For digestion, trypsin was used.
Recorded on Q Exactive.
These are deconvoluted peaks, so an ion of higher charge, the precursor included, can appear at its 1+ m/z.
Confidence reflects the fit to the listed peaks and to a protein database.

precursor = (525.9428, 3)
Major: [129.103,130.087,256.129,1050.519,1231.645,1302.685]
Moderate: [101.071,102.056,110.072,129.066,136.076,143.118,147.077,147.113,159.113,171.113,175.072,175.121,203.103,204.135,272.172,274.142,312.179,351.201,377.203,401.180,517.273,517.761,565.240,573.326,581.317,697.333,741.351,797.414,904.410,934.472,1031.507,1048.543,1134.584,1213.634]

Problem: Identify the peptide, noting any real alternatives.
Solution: SSVAPTVHSHPVTEK (prob. 99%)

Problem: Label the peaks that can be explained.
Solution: [(102.06, "immonium E"), (110.07, "immonium H"), (129.10, "y1-H2O"), (130.09, "y1-NH3"), (143.12, "int VA-CO"), (147.08, "a2"), (147.11, "y1"), (171.11, "int VA"), (175.07, "b2"), (256.13, "b3-H2O"), (274.14, "b3"), (377.20, "y3"), (517.27, "y9^2"), (573.33, "y5"), (797.41, "y7"), (934.47, "y8"), (1134.58, "y10"), (1213.63, "y11-H2O"), (1231.65, "y11"), (1302.69, "y12")]

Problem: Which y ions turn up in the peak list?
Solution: y1, y3, y5, y7, y8, y9, y10, y11 and y12.

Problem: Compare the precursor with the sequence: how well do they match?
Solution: A theoretical m/z of 525.9424 puts the error at +0.8 ppm.

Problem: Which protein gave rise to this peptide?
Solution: Uncharacterized protein (Tb08.12O16.500, Q57YE3), residues 548 to 562.